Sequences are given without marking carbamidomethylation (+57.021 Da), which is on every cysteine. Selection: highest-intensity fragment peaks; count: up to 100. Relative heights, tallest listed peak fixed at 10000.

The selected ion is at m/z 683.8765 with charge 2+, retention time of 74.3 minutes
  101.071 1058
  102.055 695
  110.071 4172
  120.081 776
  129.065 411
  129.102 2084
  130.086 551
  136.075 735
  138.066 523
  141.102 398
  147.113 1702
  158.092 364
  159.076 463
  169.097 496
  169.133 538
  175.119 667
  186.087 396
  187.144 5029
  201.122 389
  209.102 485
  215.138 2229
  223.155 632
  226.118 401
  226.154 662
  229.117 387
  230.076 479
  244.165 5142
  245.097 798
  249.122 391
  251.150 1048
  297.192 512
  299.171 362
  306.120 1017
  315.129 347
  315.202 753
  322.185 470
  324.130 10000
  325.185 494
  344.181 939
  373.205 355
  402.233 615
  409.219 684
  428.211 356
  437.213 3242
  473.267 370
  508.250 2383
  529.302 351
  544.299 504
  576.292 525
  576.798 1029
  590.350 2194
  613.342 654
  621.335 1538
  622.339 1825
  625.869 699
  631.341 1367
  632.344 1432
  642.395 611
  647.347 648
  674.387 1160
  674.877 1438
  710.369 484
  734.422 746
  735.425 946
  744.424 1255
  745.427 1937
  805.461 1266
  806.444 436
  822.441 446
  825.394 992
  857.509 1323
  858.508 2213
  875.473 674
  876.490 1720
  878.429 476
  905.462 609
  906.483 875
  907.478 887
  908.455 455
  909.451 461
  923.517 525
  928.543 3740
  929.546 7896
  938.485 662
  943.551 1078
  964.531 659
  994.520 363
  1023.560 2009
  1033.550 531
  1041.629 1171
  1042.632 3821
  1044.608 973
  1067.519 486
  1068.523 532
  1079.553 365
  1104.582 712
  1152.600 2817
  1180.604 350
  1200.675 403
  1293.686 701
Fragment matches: 147.113 y1 | 373.205 y3 | 529.302 y4 | 642.395 y5 | 805.461 y6 | 876.490 y7 | 1023.560 y8 | 1152.600 y9 | 576.798 y9 2+ | 215.138 b2 | 344.181 b3 | 994.520 b8 | 129.102 y1-H2O | 130.086 y1-NH3 | 187.144 a2 | 674.877 precursor-H2O 2+ | 102.055 immonium E | 120.081 immonium F | 136.075 immonium Y
Top candidate: TIEFAYLRPEK, probability 85%
Modified residues: none
Monoisotopic mass: 1365.7293 Da
Precursor mass error: +6.7 ppm
Share of listed intensity explained: 22%
Cleavages seen: 8 of 10
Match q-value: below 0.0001
Precursor neutral mass: 1365.738 Da
Residues whose order the peaks leave open: T1-I2, P9-E10
Likely also present: DAHIALLSAASAPK [z=2] - 244.165 y2 | 315.202 y3 | 324.130 b3 | 402.233 y4 | 437.213 b4 | 473.267 y5 | 508.250 b5 | 621.335 b6 | 631.341 y7 | 734.422 b7 | 744.424 y8 | 857.509 y9 | 928.543 y10 | 1041.629 y11

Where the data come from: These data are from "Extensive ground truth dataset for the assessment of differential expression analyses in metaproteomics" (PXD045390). The proteins were cleaved with trypsin. Instrument: Orbitrap Exploris 480, HCD.